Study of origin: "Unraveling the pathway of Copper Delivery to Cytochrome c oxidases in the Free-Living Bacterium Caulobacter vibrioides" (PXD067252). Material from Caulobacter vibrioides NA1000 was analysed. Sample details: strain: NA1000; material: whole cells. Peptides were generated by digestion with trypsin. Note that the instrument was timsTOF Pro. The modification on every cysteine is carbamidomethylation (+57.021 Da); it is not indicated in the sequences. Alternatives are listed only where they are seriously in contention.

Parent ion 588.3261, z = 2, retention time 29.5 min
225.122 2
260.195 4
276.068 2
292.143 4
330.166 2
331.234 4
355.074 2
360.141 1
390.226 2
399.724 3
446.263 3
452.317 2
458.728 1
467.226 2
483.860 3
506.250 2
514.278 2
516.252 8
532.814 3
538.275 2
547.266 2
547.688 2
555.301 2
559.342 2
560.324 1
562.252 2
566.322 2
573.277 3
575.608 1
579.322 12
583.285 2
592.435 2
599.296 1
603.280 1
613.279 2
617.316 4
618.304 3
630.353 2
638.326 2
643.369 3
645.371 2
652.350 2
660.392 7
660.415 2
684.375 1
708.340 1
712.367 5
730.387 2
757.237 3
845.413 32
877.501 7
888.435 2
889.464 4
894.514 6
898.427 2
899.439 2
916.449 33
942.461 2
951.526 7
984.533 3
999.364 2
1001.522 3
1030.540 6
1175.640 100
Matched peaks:
m/z 225.12: b2
m/z 260.20: y2
m/z 330.17: TLD internal
m/z 331.23: y3
m/z 390.23: y7-H2O 2+
m/z 446.26: y4
m/z 458.73: b9 2+
m/z 467.23: HTLD internal
m/z 516.25: b5
m/z 532.81: y10 2+
m/z 559.34: y5
m/z 579.32: parent-H2O 2+
m/z 599.30: b6-H2O
m/z 643.37: y6-NH3
m/z 660.39: y6
m/z 712.37: b7-H2O
m/z 730.39: b7
m/z 845.41: b8
m/z 894.51: y8
m/z 898.43: b9-H2O
m/z 899.44: b9-NH3
m/z 916.45: b9
m/z 951.53: y9
m/z 1175.64: parent
Sequence: [-17.0265]-QLGPHTLDALK
Confidence: 99%
Mods: cyclisation to pyroglutamate on the N-terminus
Elemental formula: C53H86N14O16
Monoisotopic mass: 1174.6346 Da
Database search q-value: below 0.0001
Protein: Aldo-keto reductase family protein (CCNA_02590, A0A0H3C9H2)
Location: 83-93
Protein's organism: Caulobacter vibrioides
Order not fixed by the main ion series: P4-H5, L10-K11